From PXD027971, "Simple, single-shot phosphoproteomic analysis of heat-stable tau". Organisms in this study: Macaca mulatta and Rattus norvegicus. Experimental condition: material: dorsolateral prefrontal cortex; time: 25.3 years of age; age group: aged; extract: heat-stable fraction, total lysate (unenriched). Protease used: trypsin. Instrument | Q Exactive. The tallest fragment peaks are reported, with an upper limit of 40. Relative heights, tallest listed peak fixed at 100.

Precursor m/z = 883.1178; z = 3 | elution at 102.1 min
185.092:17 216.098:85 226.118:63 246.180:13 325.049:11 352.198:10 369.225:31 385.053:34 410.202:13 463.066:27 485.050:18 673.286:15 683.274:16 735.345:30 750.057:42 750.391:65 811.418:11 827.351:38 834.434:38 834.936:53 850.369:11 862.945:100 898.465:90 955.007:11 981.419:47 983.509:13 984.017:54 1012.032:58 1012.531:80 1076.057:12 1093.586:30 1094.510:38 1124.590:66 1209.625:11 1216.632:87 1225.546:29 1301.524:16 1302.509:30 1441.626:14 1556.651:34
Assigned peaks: 862.945 = y17²⁺, 898.465 = y18²⁺, 1216.632 = y25²⁺, 216.098 = b2, 1012.531 = y21²⁺ iso1, 1124.590 = y23²⁺, 226.118 = int. QP, 1012.032 = y21²⁺, 834.936 = y16²⁺ iso1, 834.434 = y16²⁺, 369.225 = y3, 185.092 = int. PS, 410.202 = int. QPSP, 983.509 = y20²⁺, 1076.057 = y22²⁺, 811.418 = y25³⁺, 955.007 = y19²⁺, 352.198 = y3-NH3
Rank 1: SQPSPQGGLAGPGPAGYSTARPMIPPR - fairly high
PTMs: none | Elemental formula: C115H183N35O35S | Monoisotopic mass: 2646.3337 Da | Precursor mass error: -0.8 ppm | Bonds covered: 10 of 26 | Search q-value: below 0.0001 | Order not fixed by the main ion series: S1-Q2, P3-S4, P12-I24, P25-R27